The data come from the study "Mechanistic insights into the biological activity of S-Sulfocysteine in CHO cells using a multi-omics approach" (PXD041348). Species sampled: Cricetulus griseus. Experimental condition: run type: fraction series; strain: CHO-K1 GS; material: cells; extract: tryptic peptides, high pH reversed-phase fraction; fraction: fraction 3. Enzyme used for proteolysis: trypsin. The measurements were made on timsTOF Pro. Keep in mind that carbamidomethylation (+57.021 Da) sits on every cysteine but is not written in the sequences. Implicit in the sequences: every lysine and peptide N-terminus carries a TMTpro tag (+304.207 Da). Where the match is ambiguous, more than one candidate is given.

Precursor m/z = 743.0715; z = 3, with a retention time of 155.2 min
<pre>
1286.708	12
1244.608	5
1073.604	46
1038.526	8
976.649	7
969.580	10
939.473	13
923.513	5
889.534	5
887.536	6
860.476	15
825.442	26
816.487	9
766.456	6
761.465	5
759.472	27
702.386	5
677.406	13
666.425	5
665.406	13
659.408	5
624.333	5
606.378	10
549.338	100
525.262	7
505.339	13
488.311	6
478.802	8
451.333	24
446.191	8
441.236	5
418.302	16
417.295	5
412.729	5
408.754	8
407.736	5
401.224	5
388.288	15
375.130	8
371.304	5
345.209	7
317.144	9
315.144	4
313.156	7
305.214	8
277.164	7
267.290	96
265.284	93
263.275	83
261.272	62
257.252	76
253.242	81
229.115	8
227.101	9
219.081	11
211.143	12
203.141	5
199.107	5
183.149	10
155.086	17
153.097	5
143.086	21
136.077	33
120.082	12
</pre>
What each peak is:
* 665.406 = y3 +DVK
* 825.442 = y4 +C
* 418.302 = b1 +L
* 549.338 = b2 +M
* 759.472 = b4 +PL
* 816.487 = b5 +G
* 887.536 = b6 +A
* 1073.604 = b8 +AD
* 375.130 = int VCD
* 525.262 = int PLGAAD
* 305.214 = intact tag
Proposed sequence: LMPLGAADMVVCDVK
Conf.: 99%
Close rivals: none in contention
Calculated monoisotopic mass: 2226.2071 Da; Precursor error: -6.5 ppm; Intensity explained: 22%; Bond coverage: 8 of 14; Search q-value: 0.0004; From protein: Multivesicular body subunit 12A (Mvb12a, G3H4D9); Location: 107-121; Taxon: Cricetulus griseus; Observed mass: 2226.193 Da; Order not fixed by the main ion series: P3-L4, A7-D8, M9-V11, D13-K15